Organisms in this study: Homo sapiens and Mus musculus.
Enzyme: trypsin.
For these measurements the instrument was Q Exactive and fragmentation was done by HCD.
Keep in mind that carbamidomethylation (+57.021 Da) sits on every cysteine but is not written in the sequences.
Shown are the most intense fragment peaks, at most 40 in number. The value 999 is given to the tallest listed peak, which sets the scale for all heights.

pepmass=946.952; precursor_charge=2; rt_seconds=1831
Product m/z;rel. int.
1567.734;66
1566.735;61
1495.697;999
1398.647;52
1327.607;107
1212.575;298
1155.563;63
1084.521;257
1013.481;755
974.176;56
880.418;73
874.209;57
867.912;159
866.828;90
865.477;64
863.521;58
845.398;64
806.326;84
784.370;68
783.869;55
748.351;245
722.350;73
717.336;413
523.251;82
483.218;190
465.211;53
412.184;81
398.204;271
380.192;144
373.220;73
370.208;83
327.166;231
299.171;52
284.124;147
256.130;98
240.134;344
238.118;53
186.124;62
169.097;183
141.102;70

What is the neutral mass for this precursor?
1891.889 Da [(m/z − 1.00728) × 2].

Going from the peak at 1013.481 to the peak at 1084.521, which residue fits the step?
Delta = 71.040; match: alanine (A) (residue mass 71.037).

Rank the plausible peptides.
ASPAAPADGAAPAQPSCPTR (0.99)

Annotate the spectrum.
y15 (1495.70); y9 (1013.48); y6 (717.34); internal PAA (240.13); y12 (1212.58); b5 (398.20); y10 (1084.52); y15(2+) (748.35); b4 (327.17); internal PADGAA (483.22); internal PA (169.10); y18(2+) (867.91); internal PAD (284.12); b5-H2O (380.19); y13 (1327.61); b3 (256.13); a5 (370.21); internal PAAPAD (523.25); internal PADGA (412.18); y3 (373.22); b11 (880.42); internal PA-CO (141.10); y16(2+) iso1 (784.37); y16 iso1 (1567.73); y7 (845.40); y11 (1155.56); y16 (1566.74); y16(2+) (783.87); b3-H2O (238.12); a4 (299.17); y14 (1398.65)